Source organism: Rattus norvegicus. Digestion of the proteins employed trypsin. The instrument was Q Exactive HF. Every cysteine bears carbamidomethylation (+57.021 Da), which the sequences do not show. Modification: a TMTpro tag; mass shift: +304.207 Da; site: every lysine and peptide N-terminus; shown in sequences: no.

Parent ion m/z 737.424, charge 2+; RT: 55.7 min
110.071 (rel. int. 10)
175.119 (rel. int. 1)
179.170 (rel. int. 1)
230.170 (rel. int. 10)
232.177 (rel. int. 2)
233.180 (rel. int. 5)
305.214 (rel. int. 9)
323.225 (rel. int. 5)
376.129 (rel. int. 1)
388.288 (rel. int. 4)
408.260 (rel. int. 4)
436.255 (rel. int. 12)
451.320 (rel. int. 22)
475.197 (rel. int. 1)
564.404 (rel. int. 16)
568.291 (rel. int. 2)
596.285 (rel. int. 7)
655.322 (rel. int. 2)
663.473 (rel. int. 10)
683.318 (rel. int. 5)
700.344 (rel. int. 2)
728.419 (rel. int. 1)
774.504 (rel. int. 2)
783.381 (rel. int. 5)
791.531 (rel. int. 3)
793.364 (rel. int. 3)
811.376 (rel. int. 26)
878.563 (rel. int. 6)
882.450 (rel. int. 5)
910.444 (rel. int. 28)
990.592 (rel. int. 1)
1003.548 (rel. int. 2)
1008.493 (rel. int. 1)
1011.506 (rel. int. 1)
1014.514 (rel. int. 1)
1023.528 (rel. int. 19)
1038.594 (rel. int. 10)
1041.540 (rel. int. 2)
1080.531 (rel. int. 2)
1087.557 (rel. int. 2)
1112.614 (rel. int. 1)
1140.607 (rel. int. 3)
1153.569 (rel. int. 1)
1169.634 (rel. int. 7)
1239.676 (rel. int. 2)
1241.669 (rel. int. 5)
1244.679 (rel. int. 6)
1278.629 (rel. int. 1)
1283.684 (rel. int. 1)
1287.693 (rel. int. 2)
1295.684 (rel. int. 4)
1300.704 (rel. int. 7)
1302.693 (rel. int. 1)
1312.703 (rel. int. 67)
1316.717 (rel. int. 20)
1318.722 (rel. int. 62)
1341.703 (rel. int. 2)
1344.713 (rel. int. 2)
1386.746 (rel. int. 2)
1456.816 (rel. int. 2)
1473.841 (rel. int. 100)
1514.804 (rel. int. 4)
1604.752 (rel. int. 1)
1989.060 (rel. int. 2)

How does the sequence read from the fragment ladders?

With m/z 737.424 and charge 2+, the precursor has a neutral mass of 1472.833 Da.

y ladder, starting at 19.018 for water plus a proton, read from the C-terminus:
y1 451.320: +432.302 = K(+304.21)
y2 564.404: +113.084 = L/I
y3 663.473: +99.069 = V
y4 791.531: +128.058 = Q
y5 878.563: +87.032 = S
y6 1038.594: +160.031 = C(+57.02)
Gap between the last y ion and the whole peptide (MH+): 435.25 = M with the terminal +304.21

For the b series, read from the N-terminus and start from a proton (1.007):
b1 436.255: +435.248 = M with the terminal +304.21
b2 596.285: +160.030 = C(+57.02)
b3 683.318: +87.033 = S
b4 811.376: +128.058 = Q
b5 910.444: +99.068 = V
b6 1023.528: +113.084 = L/I
End of the b ladder to MH+ - H2O: 432.30 = K(+304.21)

MCSQVLK, calculated mass 1472.834 Da, is the peptide that was matched. Note that the steps do not separate L from I.

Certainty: 99%
Ion assignments: p 1473.841, b5 910.444, b4 811.376, y1 451.320, b6 1023.528, y2 564.404, b1 436.255, y6 1038.594, y3 663.473, intact tag 305.214, b2 596.285, y5 878.563, b3 683.318, a4 783.381, a5 882.450, a1 408.260, y4 791.531, b4-H2O 793.364, a2 568.291, a3 655.322, y4-NH3 774.504, internal CSQV 475.197, internal CSQ 376.129, p-H2O 2+ 728.419